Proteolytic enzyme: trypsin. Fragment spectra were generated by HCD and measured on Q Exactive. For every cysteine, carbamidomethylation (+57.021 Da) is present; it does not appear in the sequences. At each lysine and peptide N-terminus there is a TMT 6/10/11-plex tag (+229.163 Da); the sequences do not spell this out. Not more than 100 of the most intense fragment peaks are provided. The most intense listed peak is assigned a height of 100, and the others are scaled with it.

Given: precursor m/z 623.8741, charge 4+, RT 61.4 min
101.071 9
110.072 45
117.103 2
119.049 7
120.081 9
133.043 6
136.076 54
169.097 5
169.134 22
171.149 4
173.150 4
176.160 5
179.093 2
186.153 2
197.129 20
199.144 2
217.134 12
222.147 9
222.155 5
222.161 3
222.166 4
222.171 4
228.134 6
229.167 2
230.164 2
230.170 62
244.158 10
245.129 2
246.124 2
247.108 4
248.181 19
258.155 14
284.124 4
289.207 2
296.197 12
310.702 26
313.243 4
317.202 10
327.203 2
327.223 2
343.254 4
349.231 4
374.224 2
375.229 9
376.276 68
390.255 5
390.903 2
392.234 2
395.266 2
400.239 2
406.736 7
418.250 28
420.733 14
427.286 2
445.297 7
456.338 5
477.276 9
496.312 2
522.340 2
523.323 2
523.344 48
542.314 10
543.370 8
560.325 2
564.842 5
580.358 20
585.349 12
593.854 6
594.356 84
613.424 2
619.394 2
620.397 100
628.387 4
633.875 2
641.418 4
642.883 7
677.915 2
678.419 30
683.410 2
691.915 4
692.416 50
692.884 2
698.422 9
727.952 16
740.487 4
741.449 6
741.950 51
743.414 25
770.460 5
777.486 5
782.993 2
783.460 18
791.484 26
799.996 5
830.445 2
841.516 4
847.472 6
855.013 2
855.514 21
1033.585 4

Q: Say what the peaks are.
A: 101.071 Q immonium; 120.081 F immonium; 136.076 Y immonium; 169.134 internal PV-CO; 171.149 internal VV-CO; 197.129 internal PV; 199.144 internal VV; 217.134 internal PF-CO; 228.134 internal VQ; 230.170 tag ion; 245.129 internal PF; 289.207 a1+; 296.197 internal PVV; 310.702 y3++; 317.202 b1+; 327.203 internal VVQ; 376.276 y1+; 390.255 a2+; 392.234 y4++; 395.266 internal PVVV; 400.239 b2-H2O+; 418.250 b2+; 427.286 internal SK-H2O; 445.297 internal SK; 523.323 internal PVVVQ; 523.344 y2+; 542.314 internal DSK-H2O; 560.325 internal DSK; 585.349 b7-H2O++; 594.356 b7++; 620.397 y3+; 628.387 b4+; 633.875 b8-H2O++; 641.418 internal SKPV; 642.883 b8++; 683.410 b9-H2O++; 692.416 b9++; 741.950 b10++; 743.414 b5+; 770.460 internal PLDSK; 783.460 y4+; 791.484 b11++; 830.445 b6+; 855.514 b12++

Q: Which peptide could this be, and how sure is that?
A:
- STPLDSKPVVVQYPFK (prob. 99%)

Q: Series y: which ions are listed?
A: y1, y2, y3 and y4.

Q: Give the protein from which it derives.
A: Titin (Ttn, A2ASS6), residues 26277 to 26292.

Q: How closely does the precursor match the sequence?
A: We calculate m/z 623.8737, so the error is +0.6 ppm.